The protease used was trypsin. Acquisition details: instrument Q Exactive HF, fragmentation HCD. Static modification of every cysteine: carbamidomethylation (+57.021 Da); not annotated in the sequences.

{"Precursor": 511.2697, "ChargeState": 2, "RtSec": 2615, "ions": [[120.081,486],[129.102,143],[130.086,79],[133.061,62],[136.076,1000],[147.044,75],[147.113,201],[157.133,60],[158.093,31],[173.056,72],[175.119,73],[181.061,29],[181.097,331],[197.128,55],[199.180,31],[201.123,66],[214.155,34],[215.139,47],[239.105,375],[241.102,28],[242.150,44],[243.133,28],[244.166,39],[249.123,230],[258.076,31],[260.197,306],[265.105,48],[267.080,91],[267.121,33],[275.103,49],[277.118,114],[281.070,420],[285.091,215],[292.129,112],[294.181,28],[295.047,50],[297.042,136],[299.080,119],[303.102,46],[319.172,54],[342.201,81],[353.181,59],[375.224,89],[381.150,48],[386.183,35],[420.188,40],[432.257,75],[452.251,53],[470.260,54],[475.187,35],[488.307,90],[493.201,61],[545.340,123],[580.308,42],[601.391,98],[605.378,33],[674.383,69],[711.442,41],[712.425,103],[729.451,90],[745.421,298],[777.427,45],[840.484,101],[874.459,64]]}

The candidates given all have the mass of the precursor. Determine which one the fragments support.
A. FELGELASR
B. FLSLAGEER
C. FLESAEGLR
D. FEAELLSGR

Best fit: D
Matches among the b and y ions: 4 for A, 2 for B, 2 for C and 8 for D.

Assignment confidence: very high, 99%
Ion assignments: 120.081 -> immonium F, 745.421 -> y(7), 249.123 -> a(2), 545.340 -> y(5), 277.118 -> b(2), 432.257 -> y(4), 175.119 -> y(1), 674.383 -> y(6), 874.459 -> y(8), 319.172 -> y(3), 158.093 -> y(1)-NH3